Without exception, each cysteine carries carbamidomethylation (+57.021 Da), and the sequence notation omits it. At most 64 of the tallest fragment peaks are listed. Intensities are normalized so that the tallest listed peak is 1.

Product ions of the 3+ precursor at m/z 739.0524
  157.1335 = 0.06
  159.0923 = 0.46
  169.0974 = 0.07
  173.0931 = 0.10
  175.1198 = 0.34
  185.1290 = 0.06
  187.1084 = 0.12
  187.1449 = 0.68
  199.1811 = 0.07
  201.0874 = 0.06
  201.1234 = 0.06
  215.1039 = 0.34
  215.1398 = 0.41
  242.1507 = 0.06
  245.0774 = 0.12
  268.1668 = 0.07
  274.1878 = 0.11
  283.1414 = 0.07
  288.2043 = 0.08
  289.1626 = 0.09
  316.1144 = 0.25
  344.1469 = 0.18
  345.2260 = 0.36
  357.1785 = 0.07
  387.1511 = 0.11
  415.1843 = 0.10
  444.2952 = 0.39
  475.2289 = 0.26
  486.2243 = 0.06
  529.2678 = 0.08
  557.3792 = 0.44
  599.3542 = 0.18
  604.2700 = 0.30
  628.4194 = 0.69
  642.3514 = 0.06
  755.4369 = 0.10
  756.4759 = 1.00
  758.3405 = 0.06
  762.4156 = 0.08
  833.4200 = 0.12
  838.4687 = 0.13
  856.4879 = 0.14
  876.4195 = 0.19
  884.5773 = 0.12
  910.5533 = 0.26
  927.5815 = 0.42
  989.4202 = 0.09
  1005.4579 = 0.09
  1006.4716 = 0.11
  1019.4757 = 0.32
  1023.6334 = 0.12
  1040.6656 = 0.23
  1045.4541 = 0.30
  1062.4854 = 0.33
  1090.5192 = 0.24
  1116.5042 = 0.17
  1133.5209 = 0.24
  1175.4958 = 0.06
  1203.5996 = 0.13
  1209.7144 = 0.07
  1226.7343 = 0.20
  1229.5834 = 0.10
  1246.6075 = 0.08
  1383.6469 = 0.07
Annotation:
* 175.1198 = y1 +R
* 274.1878 = y2 +V
* 345.2260 = y3 +A
* 444.2952 = y4 +V
* 557.3792 = y5 +I
* 628.4194 = y6 +A
* 756.4759 = y7 +Q
* 927.5815 = y8 +K(+43.01)
* 1040.6656 = y9 +L
* 1226.7343 = y10 +W
* 215.1039 = b2 +VD
* 344.1469 = b3 +E
* 415.1843 = b4 +A
* 486.2243 = b5 +A
* 989.4202 = b10
* 1175.4958 = b11 +W
* 910.5533 = y8-NH3
* 1023.6334 = y9-NH3
* 1209.7144 = y10-NH3
* 187.1084 = a2
* 157.1335 = AI-CO internal
* 173.0931 = EA-CO internal
* 185.1290 = AI internal
* 201.0874 = EA internal
* 245.0774 = DE internal
* 316.1144 = DEA internal
* 387.1511 = DEAA internal
* 159.0923 = imm. W
Potential peptides: {"VDEAASADTEWLK(+43.01)QAIVAVR": "90%"}
Mods: carbamylation on K13 | Calculated mass: 2214.1281 Da | Precursor mass error: +3.3 ppm | Explained intensity: 54% | Cleavages seen: 14 of 19 | Neutral mass: 2214.135 Da | Order not fixed by the main ion series: V1-D2, S6-E10

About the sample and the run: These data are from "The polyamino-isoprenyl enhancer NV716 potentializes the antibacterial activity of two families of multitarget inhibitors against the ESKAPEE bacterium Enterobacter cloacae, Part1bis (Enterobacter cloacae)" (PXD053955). This sample is of Enterobacter cloacae origin. The protease used was trypsin. Recorded on Q Exactive Plus. Fragment m/z values are singly charged equivalents where a charge could be assigned, and as recorded otherwise.